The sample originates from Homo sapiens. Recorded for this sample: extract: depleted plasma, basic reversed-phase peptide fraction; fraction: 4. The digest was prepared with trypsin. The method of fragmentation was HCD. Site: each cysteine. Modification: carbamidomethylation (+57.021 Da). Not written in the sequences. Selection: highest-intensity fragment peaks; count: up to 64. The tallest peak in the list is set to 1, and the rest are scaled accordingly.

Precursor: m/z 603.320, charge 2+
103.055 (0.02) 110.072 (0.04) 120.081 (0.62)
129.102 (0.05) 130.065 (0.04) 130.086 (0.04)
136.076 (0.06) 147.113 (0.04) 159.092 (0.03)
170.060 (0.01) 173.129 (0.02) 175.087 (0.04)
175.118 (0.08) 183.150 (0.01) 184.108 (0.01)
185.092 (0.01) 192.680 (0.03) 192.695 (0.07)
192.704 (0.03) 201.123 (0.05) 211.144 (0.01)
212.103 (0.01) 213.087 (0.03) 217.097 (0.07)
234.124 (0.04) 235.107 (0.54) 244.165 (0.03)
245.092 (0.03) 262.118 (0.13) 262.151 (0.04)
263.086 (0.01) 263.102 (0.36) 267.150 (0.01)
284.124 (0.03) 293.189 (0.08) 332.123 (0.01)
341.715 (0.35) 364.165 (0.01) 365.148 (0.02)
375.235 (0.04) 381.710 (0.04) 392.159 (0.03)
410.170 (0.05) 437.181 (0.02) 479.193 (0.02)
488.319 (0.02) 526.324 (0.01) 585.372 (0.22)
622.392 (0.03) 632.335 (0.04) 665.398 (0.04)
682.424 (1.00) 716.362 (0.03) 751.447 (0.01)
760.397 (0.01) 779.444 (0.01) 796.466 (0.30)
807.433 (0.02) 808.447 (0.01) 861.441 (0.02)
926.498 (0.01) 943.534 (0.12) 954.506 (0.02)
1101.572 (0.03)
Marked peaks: 120.081 [immonium F] | 173.129 [internal-IS-CO] | 175.118 [y1] | 183.150 [internal-PI-CO] | 184.108 [internal-NP-CO] | 201.123 [internal-IS] | 211.144 [internal-PI] | 212.103 [internal-NP] | 234.124 [internal-FN-CO] | 235.107 [a2] | 245.092 [b2-H2O] | 262.118 [internal-FN] | 262.151 [y2] | 263.102 [b2] | 293.189 [y5++] | 341.715 [y6++] | 375.235 [y3] | 392.159 [b3-H2O] | 410.170 [b3] | 488.319 [y4] | 585.372 [y5] | 665.398 [y6-NH3] | 682.424 [y6] | 779.444 [y7-NH3] | 796.466 [y7] | 943.534 [y8]
Potential peptides:
  N[+0.9840]FFNPPIISR - 99%
PTMs: deamidation on N1 | Calculated monoisotopic mass: 1204.6241 Da | Bonds covered: 8 of 9 | From protein: Coagulation factor V (F5, P12259) | Protein positions: 2190-2199 | Order not shown by the fragments: N1-F2